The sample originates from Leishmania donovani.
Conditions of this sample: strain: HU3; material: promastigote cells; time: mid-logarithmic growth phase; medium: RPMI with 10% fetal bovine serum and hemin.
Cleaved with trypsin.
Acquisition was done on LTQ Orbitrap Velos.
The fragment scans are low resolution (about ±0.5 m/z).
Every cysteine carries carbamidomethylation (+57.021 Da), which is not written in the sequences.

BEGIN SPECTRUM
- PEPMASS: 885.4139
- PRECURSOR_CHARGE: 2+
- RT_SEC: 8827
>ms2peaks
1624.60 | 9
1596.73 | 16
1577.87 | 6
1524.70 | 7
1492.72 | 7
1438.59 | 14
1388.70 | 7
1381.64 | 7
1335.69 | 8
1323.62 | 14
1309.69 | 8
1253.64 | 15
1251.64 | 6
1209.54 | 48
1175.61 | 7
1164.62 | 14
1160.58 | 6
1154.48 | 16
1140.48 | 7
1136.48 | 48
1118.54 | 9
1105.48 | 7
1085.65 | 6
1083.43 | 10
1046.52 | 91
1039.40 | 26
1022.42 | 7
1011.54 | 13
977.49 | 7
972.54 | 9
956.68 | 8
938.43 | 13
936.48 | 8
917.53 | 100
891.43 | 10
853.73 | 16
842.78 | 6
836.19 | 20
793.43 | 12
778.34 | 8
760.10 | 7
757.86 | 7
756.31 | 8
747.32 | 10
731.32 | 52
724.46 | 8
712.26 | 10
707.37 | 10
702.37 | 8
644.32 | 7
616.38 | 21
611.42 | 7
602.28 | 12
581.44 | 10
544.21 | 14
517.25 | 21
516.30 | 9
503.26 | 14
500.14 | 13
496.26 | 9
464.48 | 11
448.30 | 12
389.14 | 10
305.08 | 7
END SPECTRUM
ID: FLADNYEWDVQE(+14.02)AR (0.90)
Backbone bonds with an ion: 10 of 13
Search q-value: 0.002
Assigned peaks: 389.14 y(3) +E(+14.02)AR, 517.25 y(4) +Q, 616.38 y(5) +V, 731.32 y(6) +D, 917.53 y(7) +W, 1046.52 y(8) +E, 1209.54 y(9) +Y, 1323.62 y(10) +N, 1438.59 y(11) +D, 724.46 b(6), 1039.40 b(8) +EW, 1154.48 b(9) +D, 1253.64 b(10) +V, 1381.64 b(11) +Q, 1524.70 b(12) +E(+14.02), 1492.72 y(12)-NH3, 544.21 b(5)-NH3, 707.37 b(6)-NH3, 1022.42 b(8)-NH3, 1136.48 b(9)-H2O